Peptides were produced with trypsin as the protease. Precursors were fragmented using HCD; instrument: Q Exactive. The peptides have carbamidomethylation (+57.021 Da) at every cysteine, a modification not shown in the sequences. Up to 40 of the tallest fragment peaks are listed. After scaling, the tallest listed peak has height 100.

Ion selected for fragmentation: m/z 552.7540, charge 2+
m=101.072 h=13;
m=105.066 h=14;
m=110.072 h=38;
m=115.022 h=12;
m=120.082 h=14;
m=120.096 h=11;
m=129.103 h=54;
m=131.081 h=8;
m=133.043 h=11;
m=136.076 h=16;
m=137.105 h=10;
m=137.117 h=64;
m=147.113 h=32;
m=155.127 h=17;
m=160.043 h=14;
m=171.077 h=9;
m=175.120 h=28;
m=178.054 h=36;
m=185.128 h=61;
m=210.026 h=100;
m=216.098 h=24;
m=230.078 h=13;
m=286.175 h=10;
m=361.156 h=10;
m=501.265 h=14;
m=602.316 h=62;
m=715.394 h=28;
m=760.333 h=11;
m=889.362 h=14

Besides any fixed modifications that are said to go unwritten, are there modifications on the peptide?
Yep: a heavy SILAC label on R10.

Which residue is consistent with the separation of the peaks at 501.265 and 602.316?
A residue mass of 101.048, that of threonine (T), matches the observed gap of 101.051.

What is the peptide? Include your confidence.
GGDCLTSQTR[+10.0083] - almost certain

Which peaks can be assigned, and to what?
imm Q 101.072; imm C(cam) 133.043; y1 185.128; b3 230.078; y2 286.175; y4 501.265; y5 602.316; y6 715.394

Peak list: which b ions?
b3.

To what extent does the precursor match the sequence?
The calculated value is m/z 552.7525, and the resulting error is +2.7 ppm.

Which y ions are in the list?
y1, y2, y4, y5 and y6.

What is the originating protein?
DnaJ homolog subfamily C member 10 (DNAJC10, Q8IXB1, Homo sapiens), residues 267 to 276.